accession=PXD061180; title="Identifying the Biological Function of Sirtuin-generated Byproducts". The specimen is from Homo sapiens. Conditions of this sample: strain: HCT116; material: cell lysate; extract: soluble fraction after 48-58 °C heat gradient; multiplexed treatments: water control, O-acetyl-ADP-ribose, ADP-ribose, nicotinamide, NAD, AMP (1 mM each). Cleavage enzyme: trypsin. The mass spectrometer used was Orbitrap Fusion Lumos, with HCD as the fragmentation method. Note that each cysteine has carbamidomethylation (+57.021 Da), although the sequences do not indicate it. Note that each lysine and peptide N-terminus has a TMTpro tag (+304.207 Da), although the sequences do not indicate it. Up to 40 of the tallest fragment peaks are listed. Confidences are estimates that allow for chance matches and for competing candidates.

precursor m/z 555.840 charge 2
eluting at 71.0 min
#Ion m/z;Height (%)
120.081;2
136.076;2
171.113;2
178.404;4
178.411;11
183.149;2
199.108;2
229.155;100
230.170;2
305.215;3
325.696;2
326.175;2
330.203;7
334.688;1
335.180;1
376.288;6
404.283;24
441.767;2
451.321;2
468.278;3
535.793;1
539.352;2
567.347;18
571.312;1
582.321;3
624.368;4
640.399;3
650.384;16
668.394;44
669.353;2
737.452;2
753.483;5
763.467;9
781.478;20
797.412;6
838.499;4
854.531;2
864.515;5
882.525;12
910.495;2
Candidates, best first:
- VYTITPL, 95%
Mods: only the fixed ones; Formula: C47[13C]7H88N8[15N]2O14; Theoretical neutral mass: 1109.6657 Da; Intensity explained: 82%; Peptide ends: one end was not made by the enzyme
Peak assignments: imm(Y) = 136.08; TP-CO internal = 171.11; TP internal = 199.11; y2 = 229.16; intact tag = 305.22; y3 = 330.20; a1 = 376.29; b1 = 404.28; a2 = 539.35; b2 = 567.35; a3 = 640.40; b3-H2O = 650.38; b3 = 668.39; a4 = 753.48; b4-H2O = 763.47; b4 = 781.48; a5 = 854.53; b5-H2O = 864.52; b5 = 882.53